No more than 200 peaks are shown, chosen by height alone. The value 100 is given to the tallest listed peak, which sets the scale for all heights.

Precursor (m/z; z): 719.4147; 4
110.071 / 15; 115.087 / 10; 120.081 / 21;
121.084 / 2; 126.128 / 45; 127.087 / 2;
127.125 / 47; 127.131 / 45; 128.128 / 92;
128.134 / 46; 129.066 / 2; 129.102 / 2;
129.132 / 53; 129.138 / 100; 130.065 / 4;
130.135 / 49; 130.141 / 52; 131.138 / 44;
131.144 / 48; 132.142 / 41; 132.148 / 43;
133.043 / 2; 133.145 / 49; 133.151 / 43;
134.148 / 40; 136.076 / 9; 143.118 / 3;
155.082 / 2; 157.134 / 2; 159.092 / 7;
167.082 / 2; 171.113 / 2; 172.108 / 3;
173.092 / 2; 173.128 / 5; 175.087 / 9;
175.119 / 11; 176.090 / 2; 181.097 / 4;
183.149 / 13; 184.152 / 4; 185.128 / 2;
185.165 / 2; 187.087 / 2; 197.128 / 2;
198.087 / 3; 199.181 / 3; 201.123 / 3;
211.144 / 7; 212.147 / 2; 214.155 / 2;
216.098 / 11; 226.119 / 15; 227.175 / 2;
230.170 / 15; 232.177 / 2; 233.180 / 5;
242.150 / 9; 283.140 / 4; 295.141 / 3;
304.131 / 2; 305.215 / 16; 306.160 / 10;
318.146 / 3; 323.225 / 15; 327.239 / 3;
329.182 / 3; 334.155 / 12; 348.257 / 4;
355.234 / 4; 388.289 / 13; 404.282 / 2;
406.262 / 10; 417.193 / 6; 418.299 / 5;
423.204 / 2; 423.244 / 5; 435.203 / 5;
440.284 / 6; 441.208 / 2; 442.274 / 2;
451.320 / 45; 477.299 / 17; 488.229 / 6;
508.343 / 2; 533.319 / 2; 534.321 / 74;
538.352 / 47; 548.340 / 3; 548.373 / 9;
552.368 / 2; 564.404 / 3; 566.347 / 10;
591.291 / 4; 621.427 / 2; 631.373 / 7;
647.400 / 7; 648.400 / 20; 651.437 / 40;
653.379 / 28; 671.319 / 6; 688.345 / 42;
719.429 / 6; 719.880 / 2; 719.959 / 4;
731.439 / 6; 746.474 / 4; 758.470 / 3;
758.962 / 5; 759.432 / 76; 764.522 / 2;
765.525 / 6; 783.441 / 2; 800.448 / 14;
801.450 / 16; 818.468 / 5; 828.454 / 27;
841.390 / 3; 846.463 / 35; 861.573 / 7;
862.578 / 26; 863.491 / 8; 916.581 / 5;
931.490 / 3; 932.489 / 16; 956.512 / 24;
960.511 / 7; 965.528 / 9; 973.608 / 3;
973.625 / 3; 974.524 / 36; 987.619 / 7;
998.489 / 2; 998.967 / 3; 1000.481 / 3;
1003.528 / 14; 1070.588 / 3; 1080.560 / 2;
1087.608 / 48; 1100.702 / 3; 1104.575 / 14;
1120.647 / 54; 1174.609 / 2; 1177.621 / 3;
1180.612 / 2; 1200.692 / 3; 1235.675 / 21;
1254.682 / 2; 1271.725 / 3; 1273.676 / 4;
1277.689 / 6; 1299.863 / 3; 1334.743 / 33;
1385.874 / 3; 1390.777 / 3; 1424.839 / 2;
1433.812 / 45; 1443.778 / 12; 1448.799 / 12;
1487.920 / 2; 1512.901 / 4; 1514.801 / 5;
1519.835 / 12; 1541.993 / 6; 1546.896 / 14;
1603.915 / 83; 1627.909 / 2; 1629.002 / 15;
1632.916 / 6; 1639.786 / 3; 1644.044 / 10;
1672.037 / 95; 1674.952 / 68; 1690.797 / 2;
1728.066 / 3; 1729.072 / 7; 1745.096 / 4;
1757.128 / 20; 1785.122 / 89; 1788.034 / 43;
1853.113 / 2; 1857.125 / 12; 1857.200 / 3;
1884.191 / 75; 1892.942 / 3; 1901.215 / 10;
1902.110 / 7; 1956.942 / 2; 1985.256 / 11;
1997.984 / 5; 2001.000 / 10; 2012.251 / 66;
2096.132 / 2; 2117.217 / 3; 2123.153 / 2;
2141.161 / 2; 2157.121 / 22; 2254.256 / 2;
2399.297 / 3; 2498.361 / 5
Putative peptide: (tmtpro)-TAGPQSQLLAGIVVDK(tmtpro)PPSTMR
Match probability: 99%
Chemical formula: C114[13C]14H218N30[15N]4O37S; Monoisotopic mass: 2873.6294 Da; Error: +0.1 ppm; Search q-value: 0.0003; From protein: Gamma-adducin (Add3, Q62847); Stretches of unproven order: P18-T20
Peak labels: tag reporter at 126.128, internal GP-CO at 127.087, tag reporter at 127.125, tag reporter at 127.131, tag reporter at 128.128, tag reporter at 128.134, internal AG at 129.066, tag reporter at 129.132, tag reporter at 129.138, tag reporter at 130.135, tag reporter at 130.141, tag reporter at 131.138, tag reporter at 131.144, tag reporter at 132.142, tag reporter at 132.148, tag reporter at 133.145, tag reporter at 133.151, tag reporter at 134.148, internal GI-CO at 143.118, internal GP at 155.082, internal LA-CO at 157.134, internal GI at 171.113, y1 at 175.119, internal LA at 185.128, internal QS-H2O at 198.087, internal LL-CO at 199.181, internal QL-CO at 214.155, internal QS at 216.098, internal PQ at 226.119, internal LL at 227.175, internal QL at 242.150, internal GPQ at 283.140, tag ion at 305.215, y2 at 306.160, internal SQL at 329.182, internal QLL at 355.234, b1 at 406.262, internal PQSQ at 441.208, b2 at 477.299, b3 at 534.321, internal DK(tmtpro) at 548.340, y5 at 591.291, b4 at 631.373, y6-NH3 at 671.319, y6 at 688.345, a5 at 731.439, internal VVDK(tmtpro) at 746.474, b5 at 759.432, a6 at 818.468, b6-H2O at 828.454, b6 at 846.463, b7-H2O at 956.512, b7 at 974.524, b8-NH3 at 1070.588, b8 at 1087.608, y7 at 1120.647, b9 at 1200.692, y8 at 1235.675, b10 at 1271.725, y9 at 1334.743, y10 at 1433.812, y11 at 1546.896, y12 at 1603.915, y13 at 1674.952, y14 at 1788.034

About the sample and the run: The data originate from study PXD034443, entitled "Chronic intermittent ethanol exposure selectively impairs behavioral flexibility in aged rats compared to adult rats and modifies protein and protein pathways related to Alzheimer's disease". Species: Rattus norvegicus. Sample conditions: material: hippocampus; time: young adult (8 weeks old at start); tmt mix: ethanol gavage and water gavage rats; fraction: 15. Cleaved with trypsin. Data acquired on Q Exactive HF.